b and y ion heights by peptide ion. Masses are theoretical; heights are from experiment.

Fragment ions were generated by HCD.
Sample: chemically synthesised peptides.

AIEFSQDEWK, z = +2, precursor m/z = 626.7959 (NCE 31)
* 185.128/100 <b2+>
* 1068.463/74 <y8+>
* 939.421/62 <y7+>
* 792.352/53 <y6+>
* 147.113/34 <y1+>
* 314.171/32 <b3+>
* 333.192/31 <y2+>
* 577.262/24 <y4+>
* 705.320/14 <y5+>
* 462.235/14 <y3+>
* 461.239/3 <b4+>
* 396.680/3 <y6++>

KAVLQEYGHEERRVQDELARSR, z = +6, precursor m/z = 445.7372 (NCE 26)
* 299.208/100 <b3+>
* 412.292/94 <b4+>
* 366.212/30 <y6++>
* 540.350/26 <b5+>
* 462.596/21 <y11+++>
* 301.690/18 <y5++>
* 669.393/15 <b6+>
* 505.610/11 <y12+++>
* 270.679/9 <b5++>
* 200.139/8 <b2+>
* 175.119/4 <y1+>
* 537.289/3 <y9++>
* 423.725/3 <y7++>
* 335.200/2 <b6++>
* 513.772/2 <b9++>
* 410.562/2 <y10+++>

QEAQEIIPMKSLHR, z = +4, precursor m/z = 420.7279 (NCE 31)
* 434.745/100 <y7++>
* 640.389/45 <y5+>
* 512.294/31 <y4+>
* 771.429/24 <y6+>
* 586.247/22 <b5+>
* 329.146/14 <b3+>
* 175.119/14 <y1+>
* 491.287/13 <y8++>
* 290.166/11 <y7+++>
* 386.218/11 <y6++>
* 258.108/10 <b2+>
* 699.331/9 <b6+>
* 868.482/9 <y7+>
* 320.698/8 <y5++>
* 457.204/6 <b4+>
* 312.178/5 <y2+>
* 425.262/4 <y3+>

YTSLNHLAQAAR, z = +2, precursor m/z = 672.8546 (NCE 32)
* 880.475/100 <y8+>
* 629.373/98 <y6+>
* 516.289/98 <y5+>
* 766.432/96 <y7+>
* 540.799/87 <y10++>
* 1080.591/61 <y10+>
* 591.323/56 <y11++>
* 440.741/29 <y8++>
* 383.720/26 <y7++>
* 175.119/25 <y1+>
* 265.118/24 <b2+>
* 993.559/23 <y9+>
* 445.252/22 <y4+>
* 497.283/20 <y9++>
* 716.336/19 <b6+>
* 317.193/15 <y3+>
* 829.420/13 <b7+>
* 352.150/12 <b3+>
* 246.156/11 <y2+>
* 1181.639/10 <y11+>
* 579.277/6 <b5+>
* 900.457/6 <b8+>
* 1028.516/6 <b9+>
* 1099.553/4 <b10+>
* 1170.590/3 <b11+>
* 465.234/3 <b4+>

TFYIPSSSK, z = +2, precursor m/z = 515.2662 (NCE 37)
* 505.262/100 <y5+>
* 249.123/30 <b2+>
* 321.177/16 <y3+>
* 618.346/13 <y6+>
* 408.209/12 <y4+>
* 781.409/12 <y7+>
* 234.145/7 <y2+>
* 147.113/5 <y1+>
* 412.187/5 <b3+>
* 253.134/1 <y5++>
* 928.477/1 <y8+>
* 391.208/1 <y7++>

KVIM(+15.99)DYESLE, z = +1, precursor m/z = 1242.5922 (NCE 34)
* 603.317/100 <b5+>
* 895.423/76 <b7+>
* 341.255/73 <b3+>
* 766.380/50 <b6+>
* 1095.539/45 <b9+>
* 488.290/41 <b4+>
* 982.455/39 <b8+>
* 228.171/27 <b2+>
* 640.282/17 <y5+>
* 348.177/11 <y3+>
* 148.060/9 <y1+>
* 477.219/8 <y4+>